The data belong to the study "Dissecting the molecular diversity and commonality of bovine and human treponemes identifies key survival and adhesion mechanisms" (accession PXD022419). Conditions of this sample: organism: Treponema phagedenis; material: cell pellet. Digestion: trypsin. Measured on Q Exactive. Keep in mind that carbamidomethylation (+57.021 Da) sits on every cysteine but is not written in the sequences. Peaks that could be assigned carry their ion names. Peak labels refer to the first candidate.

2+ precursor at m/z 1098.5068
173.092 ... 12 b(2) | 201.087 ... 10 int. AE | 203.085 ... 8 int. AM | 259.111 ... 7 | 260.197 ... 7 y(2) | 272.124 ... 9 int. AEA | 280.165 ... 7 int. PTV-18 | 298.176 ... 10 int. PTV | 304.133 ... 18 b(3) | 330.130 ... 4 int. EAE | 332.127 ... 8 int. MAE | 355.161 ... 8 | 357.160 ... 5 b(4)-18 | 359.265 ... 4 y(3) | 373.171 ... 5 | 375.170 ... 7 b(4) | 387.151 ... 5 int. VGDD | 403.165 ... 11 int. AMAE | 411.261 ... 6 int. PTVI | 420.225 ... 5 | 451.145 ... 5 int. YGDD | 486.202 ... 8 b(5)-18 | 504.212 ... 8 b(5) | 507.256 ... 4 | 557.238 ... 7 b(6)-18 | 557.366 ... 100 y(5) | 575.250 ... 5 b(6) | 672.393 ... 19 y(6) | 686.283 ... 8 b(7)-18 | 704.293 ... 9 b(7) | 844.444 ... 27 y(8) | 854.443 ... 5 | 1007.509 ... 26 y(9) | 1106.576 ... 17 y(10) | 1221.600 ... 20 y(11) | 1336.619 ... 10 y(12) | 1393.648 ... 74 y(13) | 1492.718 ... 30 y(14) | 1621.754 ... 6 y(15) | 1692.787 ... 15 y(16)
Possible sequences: {"TAMAEAEVGDDVYGDDPTVIK": "99%"}
PTMs: none
Chemical formula: C93H146N22O37S
Monoisotopic mass: 2194.9940 Da
Mass error: +2.3 ppm
Explained intensity: 94%
Backbone bonds with an ion: 16 of 20
Observed mass: 2194.999 Da
Stretches of unproven order: T1-A2, G14-D15, P17-T18, I20-K21